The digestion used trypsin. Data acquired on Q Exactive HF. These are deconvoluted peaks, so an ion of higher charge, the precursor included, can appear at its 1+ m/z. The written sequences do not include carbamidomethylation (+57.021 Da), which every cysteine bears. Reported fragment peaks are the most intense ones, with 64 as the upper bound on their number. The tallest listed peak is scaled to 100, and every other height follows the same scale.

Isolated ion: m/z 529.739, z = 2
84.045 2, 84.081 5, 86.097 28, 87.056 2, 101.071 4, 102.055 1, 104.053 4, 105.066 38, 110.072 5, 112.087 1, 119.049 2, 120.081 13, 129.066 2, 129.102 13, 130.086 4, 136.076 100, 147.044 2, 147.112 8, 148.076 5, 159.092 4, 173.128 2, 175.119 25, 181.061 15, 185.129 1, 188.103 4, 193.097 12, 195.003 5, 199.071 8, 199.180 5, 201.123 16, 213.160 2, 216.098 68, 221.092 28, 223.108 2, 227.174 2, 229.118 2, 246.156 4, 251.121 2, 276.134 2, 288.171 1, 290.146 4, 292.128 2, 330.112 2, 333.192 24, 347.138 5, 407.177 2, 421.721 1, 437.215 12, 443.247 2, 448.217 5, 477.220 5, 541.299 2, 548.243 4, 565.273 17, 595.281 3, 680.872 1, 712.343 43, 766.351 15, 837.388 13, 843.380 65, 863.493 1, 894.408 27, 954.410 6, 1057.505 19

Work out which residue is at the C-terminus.
Arginine (R)

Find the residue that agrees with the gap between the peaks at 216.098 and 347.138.
A gap of 131.040 fits methionine (M), residue mass 131.040.

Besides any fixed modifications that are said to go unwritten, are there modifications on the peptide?
The answer is no.

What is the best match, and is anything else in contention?
1. SQMFQFDR: 99%

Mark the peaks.
84.045 → immonium Q-NH3
101.071 → immonium Q
104.053 → immonium M
112.087 → immonium R-NH3
120.081 → immonium F
175.119 → y1
188.103 → a2
199.071 → b2-NH3
216.098 → b2
290.146 → y2
330.112 → b3-NH3
347.138 → b3
407.177 → internal QMF
437.215 → y3
477.220 → y7-H2O²⁺
548.243 → y4-NH3
565.273 → y4
712.343 → y5
843.380 → y6
954.410 → y7-NH3

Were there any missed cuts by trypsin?
It has none.